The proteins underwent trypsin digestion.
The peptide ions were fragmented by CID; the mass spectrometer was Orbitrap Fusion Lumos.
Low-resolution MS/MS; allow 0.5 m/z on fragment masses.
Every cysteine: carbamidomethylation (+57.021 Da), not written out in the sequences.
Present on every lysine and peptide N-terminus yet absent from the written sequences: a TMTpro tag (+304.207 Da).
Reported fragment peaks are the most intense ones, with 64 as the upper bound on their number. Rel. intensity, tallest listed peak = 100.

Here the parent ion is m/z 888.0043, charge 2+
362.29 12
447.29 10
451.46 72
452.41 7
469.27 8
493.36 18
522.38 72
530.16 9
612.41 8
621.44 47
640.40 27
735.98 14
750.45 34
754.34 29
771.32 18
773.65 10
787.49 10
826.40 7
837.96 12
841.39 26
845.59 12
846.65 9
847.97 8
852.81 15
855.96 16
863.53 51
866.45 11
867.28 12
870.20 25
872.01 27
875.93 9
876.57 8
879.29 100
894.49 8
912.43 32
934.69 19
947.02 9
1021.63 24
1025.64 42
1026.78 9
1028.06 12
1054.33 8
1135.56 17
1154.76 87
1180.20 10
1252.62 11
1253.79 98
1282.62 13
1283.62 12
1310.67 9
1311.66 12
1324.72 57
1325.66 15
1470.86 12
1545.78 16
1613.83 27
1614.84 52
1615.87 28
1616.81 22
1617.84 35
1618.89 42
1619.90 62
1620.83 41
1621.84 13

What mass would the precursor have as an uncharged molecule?
Neutral mass = 2 × (m/z − 1.00728) = 1773.994 Da.

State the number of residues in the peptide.
Number of residues: 11.

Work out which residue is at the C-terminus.
Lysine, symbol K.

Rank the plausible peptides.
GMFNSALEVAK
Posterior probability: 0.99
Close rivals: none close

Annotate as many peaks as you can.
879.29: parent-H2O++
1253.79: b9
1154.76: b8
451.46: y1
522.38: y2
1324.72: b10
863.53: y5
621.44: y3
1025.64: b7
750.45: y4
912.43: b6
754.34: b4
640.40: b3
841.39: b5
1021.63: y7
934.69: y6
493.36: b2
1135.56: y8
1325.66: b10 isotope
1282.62: y9
1283.62: y9 isotope
845.59: y5-H2O
362.29: b1
1026.78: b7 isotope
612.41: a3
894.49: b6-H2O
452.41: y1 isotope

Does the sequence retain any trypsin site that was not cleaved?
None.

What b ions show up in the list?
b1, b2, b3, b4, b5, b6, b7, b8, b9 and b10.